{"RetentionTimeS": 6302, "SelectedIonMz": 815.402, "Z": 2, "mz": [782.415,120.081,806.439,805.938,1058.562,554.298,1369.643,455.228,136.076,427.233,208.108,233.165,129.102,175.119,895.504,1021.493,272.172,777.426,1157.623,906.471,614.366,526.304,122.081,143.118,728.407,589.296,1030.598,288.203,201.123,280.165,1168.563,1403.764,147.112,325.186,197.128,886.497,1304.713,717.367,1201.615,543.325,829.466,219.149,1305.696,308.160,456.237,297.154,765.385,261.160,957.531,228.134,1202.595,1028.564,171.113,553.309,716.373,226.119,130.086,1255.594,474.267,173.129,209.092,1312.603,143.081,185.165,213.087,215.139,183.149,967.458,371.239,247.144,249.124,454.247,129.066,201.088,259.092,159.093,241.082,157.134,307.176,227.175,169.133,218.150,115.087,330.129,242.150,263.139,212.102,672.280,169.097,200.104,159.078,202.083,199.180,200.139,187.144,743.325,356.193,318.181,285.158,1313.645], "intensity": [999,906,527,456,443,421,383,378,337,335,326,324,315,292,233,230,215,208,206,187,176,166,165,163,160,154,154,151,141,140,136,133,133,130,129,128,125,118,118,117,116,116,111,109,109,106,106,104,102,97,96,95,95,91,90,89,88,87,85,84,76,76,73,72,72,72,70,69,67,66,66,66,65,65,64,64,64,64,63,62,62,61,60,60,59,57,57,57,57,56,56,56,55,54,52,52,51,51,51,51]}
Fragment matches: {"120.081": "imm. F", "136.076": "imm. Y", "175.119": "y1", "202.083": "internal-GGS", "233.165": "a2", "261.160": "b2", "272.172": "y2", "318.181": "b3", "371.239": "y3", "526.304": "y5-NH3", "543.325": "y5", "614.366": "y6", "777.426": "y7", "906.471": "y8", "1021.493": "y9", "1168.563": "y10", "1255.594": "y11", "1312.603": "y12", "1369.643": "y13"}
Proposed peptide: LFGGSFDEYAATVPR
Match probability: 99%
Close rivals: none in contention
Modifications: none; Matched intensity: 27%; Backbone bonds with an ion: 12 of 14; Source protein: GST N-terminal domain-containing protein (PANT1444_LOCUS16821, A0A7S0HRT5); Order not shown by the fragments: L1-F2, A11-T12

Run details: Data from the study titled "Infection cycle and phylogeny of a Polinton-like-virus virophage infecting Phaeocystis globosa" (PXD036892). Recorded for this sample: method: Q Exactive HF. The protease used was trypsin. Precursors were fragmented using HCD.